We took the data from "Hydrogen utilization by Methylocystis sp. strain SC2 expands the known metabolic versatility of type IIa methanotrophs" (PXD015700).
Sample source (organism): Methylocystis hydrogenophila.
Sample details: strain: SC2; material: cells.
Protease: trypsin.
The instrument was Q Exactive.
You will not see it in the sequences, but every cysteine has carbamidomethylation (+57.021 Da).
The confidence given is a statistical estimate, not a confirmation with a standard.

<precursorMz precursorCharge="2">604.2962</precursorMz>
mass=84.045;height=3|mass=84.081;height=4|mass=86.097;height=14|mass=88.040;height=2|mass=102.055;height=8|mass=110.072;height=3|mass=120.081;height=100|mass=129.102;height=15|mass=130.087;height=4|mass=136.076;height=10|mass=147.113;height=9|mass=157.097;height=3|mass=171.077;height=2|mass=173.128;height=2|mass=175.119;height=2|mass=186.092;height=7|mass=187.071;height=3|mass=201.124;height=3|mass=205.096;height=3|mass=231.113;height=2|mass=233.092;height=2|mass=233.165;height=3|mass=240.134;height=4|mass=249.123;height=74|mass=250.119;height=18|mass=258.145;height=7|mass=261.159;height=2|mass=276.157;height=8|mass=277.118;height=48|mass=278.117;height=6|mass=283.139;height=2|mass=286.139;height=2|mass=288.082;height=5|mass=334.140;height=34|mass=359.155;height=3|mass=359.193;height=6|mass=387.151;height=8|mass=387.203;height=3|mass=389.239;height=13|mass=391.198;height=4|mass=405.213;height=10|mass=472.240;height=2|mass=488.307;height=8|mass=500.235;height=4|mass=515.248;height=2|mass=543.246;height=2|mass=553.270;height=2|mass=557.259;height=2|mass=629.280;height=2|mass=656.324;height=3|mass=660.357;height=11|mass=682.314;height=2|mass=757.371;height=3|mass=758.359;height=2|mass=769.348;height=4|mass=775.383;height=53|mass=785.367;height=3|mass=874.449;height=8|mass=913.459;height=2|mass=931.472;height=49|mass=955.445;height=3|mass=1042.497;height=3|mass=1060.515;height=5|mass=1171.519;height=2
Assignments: 147.113 is y1, 276.157 is y2, 389.239 is y3, 488.307 is y4, 660.357 is y6, 775.383 is y7, 874.449 is y8, 931.472 is y9, 1060.515 is y10, 277.118 is b2, 334.140 is b3, 129.102 is y1-H2O, 130.087 is y1-NH3, 258.145 is y2-H2O, 757.371 is y7-H2O, 758.359 is y7-NH3, 913.459 is y9-H2O, 1042.497 is y10-H2O, 249.123 is a2, 157.097 is internal GV, 187.071 is internal EG, 286.139 is internal EGV, 288.082 is internal DGD, 387.151 is internal VDGD, 84.045 is Imm-E-H2O, 84.081 is Imm-K-NH3, 86.097 is Imm-L/I, 88.040 is Imm-D, 102.055 is Imm-E, 120.081 is Imm-F
Peptide: FEGVDGDVIEK
ID confidence: 0.99
Close rivals: -
Calculated monoisotopic mass: 1206.5768 Da
Mass error: +0.8 ppm
Explained intensity: 80%
Cleavages seen: 9 of 10
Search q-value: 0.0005
Measured neutral mass: 1206.578 Da
Likely co-fragmented peptide: NYLFTSESVSEGHPDK (3+), giving 359.193 is y3, 391.198 is b3, 553.270 is y5, 682.314 is y6, 769.348 is y7, 955.445 is y9, 1171.519 is y11